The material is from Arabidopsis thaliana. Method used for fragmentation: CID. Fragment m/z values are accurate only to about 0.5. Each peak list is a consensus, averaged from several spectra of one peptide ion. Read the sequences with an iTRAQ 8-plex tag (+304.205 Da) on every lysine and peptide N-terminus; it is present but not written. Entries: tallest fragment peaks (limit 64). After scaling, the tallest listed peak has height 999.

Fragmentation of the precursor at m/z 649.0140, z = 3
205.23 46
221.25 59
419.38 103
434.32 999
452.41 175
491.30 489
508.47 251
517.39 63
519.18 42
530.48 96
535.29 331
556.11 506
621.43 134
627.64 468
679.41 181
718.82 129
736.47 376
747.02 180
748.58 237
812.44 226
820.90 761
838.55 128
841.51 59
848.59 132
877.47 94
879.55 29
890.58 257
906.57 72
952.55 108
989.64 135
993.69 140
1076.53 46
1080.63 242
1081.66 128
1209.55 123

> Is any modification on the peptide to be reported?
No, none.

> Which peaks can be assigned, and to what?
y3 (679.41), y4 (736.47), b1 (491.30), b4 (838.55), b6 (1080.63), b7 (1209.55), y1-NH3 (434.32), y10-H2O 2+ (718.82), b6 isotope (1081.66)

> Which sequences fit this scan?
{"WYPSIEEGNNK": "99%"}